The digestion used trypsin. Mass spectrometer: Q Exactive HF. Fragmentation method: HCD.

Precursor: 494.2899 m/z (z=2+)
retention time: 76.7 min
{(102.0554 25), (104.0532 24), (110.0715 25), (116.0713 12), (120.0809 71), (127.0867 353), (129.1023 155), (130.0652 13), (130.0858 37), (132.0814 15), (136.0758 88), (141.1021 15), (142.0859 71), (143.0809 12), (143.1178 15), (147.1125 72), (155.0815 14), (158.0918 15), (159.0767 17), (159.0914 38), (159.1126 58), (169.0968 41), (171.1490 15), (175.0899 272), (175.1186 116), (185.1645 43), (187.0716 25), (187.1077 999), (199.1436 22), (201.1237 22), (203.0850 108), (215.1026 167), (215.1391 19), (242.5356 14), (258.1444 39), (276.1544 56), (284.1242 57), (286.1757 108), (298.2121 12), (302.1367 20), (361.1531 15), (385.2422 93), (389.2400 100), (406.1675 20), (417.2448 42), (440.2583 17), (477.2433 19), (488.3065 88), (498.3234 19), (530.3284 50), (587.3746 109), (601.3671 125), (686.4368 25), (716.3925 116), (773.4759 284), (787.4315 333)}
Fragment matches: y1 (147.1125), y2 (276.1544), y3 (389.2400), y4 (488.3065), y5 (587.3746), y6 (686.4368), y7 (773.4759), b2 (215.1026), b3 (302.1367), y1-H2O (129.1023), y1-NH3 (130.0858), y2-H2O (258.1444), b3-H2O (284.1242), a2 (187.1077), VV-CO internal (171.1490), VV internal (199.1436), VSV internal (286.1757), VVV internal (298.2121), VSVV internal (385.2422), imm E (102.0554)
Possible sequences:
* DVSVVVLEK	almost certain, 99%
Modifications: none; Calculated mass: 986.5648 Da; Mass error: +0.4 ppm; Stretches of unproven order: D1-V2
Further peaks fit a co-eluting peptide: AMADALLER (2+, m/z 495.26): y1 (175.1186), b2 (203.0850), y3 (417.2448), y4 (530.3284), y5 (601.3671), y6 (716.3925), y7 (787.4315)